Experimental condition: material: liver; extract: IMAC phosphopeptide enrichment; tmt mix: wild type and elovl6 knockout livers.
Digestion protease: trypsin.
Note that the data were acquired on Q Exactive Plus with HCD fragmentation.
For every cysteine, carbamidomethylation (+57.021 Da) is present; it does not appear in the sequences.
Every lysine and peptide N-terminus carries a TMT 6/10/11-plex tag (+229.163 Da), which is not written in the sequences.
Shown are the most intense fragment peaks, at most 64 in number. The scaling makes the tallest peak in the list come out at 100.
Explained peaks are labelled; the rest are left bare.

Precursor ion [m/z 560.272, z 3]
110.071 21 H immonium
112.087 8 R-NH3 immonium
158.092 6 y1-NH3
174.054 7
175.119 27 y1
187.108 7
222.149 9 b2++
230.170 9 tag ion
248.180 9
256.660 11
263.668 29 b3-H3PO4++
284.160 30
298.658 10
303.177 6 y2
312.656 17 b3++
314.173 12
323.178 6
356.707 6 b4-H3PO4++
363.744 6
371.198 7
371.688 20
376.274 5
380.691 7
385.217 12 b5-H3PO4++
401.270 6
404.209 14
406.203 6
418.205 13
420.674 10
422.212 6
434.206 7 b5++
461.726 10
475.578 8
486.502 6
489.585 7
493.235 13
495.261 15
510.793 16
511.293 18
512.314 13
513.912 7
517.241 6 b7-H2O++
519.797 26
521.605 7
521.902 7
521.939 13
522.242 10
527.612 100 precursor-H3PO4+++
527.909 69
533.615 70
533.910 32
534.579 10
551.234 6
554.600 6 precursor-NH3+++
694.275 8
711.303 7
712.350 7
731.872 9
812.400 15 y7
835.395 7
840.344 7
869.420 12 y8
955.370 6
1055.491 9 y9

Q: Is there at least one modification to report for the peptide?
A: Yes, it bears phosphorylation on T3.

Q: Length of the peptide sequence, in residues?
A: It contains 12 residues.

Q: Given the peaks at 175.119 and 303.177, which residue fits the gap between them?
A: The spacing comes out at 128.058. That corresponds to glutamine (Q), residue mass 128.059.

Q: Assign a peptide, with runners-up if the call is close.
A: GRT[Phospho]WGPSSTHQR
ID confidence: very high

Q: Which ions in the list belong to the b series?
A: b2, b3 and b5.

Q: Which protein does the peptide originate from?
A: Mitogen-activated protein kinase kinase kinase (map3k10, F1Q5J2), residues 613 to 624.

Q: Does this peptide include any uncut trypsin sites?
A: Yes: after R2 (1 in all).